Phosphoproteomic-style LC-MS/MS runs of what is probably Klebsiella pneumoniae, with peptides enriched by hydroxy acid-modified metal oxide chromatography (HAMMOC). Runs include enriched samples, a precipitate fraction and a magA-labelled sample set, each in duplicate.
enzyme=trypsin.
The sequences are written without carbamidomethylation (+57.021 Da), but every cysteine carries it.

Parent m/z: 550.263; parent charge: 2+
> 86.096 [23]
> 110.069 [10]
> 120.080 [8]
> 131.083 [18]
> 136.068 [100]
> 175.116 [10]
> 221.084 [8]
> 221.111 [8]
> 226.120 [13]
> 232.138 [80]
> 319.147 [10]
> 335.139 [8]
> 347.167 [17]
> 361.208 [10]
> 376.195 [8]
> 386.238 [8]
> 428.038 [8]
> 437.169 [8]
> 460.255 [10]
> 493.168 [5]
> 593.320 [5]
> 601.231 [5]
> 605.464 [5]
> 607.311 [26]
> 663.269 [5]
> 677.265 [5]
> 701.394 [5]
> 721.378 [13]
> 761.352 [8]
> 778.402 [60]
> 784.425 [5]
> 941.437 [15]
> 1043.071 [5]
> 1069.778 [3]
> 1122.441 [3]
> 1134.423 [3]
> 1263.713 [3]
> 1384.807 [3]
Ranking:
1) SAYGNFIDGR - 99%
Elemental formula: C48H70N14O16 | Monoisotopic mass: 1098.5094 Da | Matched intensity: 54% | Residues the ladder does not order: S1-A2
Fragment ions:
175.116  y(1)
232.138  y(2)
347.167  y(3)
460.255  y(4)
607.311  y(5)
721.378  y(6)
778.402  y(7)
941.437  y(8)
761.352  y(7)-NH3
131.083  a(2)
335.139  int(YGN)
86.096  imm L/I
120.080  imm F